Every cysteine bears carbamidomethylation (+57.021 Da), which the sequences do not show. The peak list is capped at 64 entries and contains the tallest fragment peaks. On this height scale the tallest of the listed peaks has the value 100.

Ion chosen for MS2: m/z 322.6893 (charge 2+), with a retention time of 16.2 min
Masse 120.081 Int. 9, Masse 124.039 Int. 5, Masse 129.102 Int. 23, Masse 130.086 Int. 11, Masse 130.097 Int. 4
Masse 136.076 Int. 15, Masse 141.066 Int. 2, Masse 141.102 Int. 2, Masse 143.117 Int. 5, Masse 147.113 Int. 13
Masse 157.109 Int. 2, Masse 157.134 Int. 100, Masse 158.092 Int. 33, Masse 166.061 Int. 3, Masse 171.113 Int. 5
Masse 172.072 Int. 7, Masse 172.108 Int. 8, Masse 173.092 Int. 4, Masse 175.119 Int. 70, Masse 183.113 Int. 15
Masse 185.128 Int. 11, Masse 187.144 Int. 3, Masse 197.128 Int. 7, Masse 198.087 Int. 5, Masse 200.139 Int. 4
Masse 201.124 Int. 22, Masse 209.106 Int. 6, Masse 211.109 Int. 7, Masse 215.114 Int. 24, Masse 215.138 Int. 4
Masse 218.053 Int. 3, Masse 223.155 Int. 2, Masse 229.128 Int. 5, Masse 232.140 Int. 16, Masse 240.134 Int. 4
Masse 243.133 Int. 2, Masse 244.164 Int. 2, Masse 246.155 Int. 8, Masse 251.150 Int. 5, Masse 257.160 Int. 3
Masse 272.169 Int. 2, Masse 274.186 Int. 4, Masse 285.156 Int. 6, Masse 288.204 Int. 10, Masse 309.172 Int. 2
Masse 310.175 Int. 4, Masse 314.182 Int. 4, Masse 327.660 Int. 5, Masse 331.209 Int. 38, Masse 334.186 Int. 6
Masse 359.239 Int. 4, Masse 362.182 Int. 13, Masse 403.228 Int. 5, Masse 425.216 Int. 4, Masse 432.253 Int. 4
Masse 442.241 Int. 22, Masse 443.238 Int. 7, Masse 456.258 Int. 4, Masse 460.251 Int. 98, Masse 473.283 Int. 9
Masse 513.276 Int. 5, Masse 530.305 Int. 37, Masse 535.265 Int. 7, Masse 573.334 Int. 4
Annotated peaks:
- y1-H2O, 129.102
- y1-NH3, 130.086
- y1, 147.113
- a2, 157.134
- b2, 185.128
- y2-H2O, 200.139
- y2-NH3, 201.124
- internal IGN, 285.156
- y4, 403.228
- y5, 460.251
- y6, 573.334
Candidates: {"AIGNAAK": "95%"}
Chemical formula: C27H49N9O9 | Monoisotopic mass: 643.3653 Da | Bonds covered: 4 of 6 | Protein match: Heat shock 70 kDa protein 4L (Hspa4l, P48722) | Taxon: Mus musculus | Precursor neutral mass: 643.364 Da

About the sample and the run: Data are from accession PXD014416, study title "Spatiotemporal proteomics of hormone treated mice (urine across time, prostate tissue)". The sample comes from Mus musculus. Urine: 3 kDa filter, urea in-solution trypsin digestion, C18 desalting. Prostate: SDS/deoxycholate homogenization, 30 kDa filter-aided trypsin digestion, SCX and C18 cleanup. NanoLC C18, Q Exactive HF, top-15 DDA HCD, label-free. Conditions of this sample: material: prostate; treatment: untreated; time: 8 weeks. The proteins were cleaved with trypsin. Dissociation method: HCD.